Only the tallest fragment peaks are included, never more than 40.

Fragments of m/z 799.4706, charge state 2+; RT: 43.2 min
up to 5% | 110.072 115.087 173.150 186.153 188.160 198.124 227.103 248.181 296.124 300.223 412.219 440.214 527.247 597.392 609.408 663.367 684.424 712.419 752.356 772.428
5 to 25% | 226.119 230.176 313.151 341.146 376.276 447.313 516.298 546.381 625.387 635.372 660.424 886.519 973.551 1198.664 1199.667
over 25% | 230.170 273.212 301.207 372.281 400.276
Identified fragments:
* 376.276 = y1 +K(tmt)
* 447.313 = y2 +A
* 546.381 = y3 +V
* 660.424 = y4 +N
* 886.519 = y6 +PE
* 973.551 = y7 +S
* 1198.664 = y9 +PQ
* 301.207 = b1 +(tmt)-A
* 400.276 = b2 +V
* 625.387 = b4 +PQ
* 712.419 = b5 +S
* 273.212 = a1
* 372.281 = a2
* 597.392 = a4
* 684.424 = a5
* 198.124 = internal PQ-CO
* 226.119 = internal PQ
* 227.103 = internal PE
* 313.151 = internal PQS
* 341.146 = internal PEN
* 412.219 = internal VPQS
* 440.214 = internal PENV
* 230.170 = intact tag
* 1199.667 = y9 13C
ID: (tmt)-AVPQSPENVAK(tmt), 99%
Modified residues: a TMT 6/10/11-plex tag on the N-terminus and a TMT 6/10/11-plex tag on K11 | Molecular formula: C65[13C]8H122N16[15N]2O21 | Error: +1.6 ppm | Explained intensity: 88% | Bond coverage: 8 of 10 | Species: Homo sapiens | Neutral mass: 1596.927 Da | Order not fixed by the main ion series: P3-Q4, P6-E7

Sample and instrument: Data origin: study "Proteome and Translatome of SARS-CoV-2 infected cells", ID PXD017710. The sample was sourced from Homo sapiens. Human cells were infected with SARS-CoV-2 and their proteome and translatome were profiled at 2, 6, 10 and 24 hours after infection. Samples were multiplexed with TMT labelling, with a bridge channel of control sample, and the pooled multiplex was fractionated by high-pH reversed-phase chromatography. Sample conditions: run type: fraction series; material: cells; fraction: 4. The protease here was trypsin. Fragmentation: HCD; instrument: Q Exactive HF.